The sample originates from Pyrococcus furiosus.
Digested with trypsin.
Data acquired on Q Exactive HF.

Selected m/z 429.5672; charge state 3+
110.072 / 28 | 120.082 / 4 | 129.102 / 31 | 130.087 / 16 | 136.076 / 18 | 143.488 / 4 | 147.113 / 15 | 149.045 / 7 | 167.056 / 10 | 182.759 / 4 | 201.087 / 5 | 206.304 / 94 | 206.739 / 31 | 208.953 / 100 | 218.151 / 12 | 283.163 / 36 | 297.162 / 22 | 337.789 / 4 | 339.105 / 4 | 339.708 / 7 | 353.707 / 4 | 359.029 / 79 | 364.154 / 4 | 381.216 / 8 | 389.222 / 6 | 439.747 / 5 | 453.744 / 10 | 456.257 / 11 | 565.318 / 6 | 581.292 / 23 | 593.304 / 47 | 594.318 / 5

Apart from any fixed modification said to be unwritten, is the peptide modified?
No.

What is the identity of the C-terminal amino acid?
Lysine, i.e. K.

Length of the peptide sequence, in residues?
11 residues in total.

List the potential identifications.
IRGEHIAEYAK (prob. 99%)

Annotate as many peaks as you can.
110.072 immonium H | 129.102 y1-H2O+ | 130.087 y1-NH3+ | 136.076 immonium Y | 147.113 y1+ | 218.151 y2+ | 297.162 b5++ | 353.707 b6++ | 364.154 internal AEY | 381.216 y3+ | 389.222 b7++ | 453.744 b8++ | 456.257 b4+ | 581.292 y5+

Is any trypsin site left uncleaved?
1 left uncut: after R2.

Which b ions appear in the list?
b4, b5, b6, b7 and b8.

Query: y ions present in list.
y1, y2, y3 and y5.